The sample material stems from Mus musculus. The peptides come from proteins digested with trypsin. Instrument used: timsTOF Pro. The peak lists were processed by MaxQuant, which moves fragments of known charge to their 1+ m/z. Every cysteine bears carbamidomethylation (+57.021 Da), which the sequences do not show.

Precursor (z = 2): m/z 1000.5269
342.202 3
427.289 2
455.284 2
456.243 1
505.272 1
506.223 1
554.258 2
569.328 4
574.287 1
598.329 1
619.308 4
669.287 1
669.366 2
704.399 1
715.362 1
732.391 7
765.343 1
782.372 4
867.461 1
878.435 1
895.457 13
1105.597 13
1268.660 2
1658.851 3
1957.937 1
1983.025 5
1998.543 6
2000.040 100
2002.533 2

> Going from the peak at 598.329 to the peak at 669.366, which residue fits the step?
A residue mass of 71.037, that of alanine (A), matches the observed gap of 71.037.

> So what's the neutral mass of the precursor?
Neutral mass: 1999.039 Da; formula: (m/z − 1.00728) × 2.

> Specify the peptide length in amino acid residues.
A total of 17 residues.

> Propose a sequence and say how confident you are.
- IIDINYYPIPEAHLSNK, almost certain, 99%

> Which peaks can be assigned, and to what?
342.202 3 b3
427.289 2 a4
455.284 2 b4
456.243 1 internal-IDIN
505.272 1 ?
506.223 1 internal-DINY
554.258 2 internal-INYY
569.328 4 b5
574.287 1 ?
598.329 1 y5
619.308 4 ?
669.287 1 ?
669.366 2 y6
704.399 1 a6
715.362 1 b6-NH3
732.391 7 b6
765.343 1 ?
782.372 4 ?
867.461 1 a7
878.435 1 b7-NH3
895.457 13 b7
1105.597 13 b9
1268.660 2 y11
1658.851 3 y14
1957.937 1 ?
1983.025 5 ?
1998.543 6 ?
2000.040 100 precursor
2002.533 2 ?

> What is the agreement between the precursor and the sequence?
Referenced to the computed m/z of 1000.5280, the error is -1.1 ppm.

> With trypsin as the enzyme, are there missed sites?
The peptide contains none.

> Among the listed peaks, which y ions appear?
y5, y6, y11 and y14.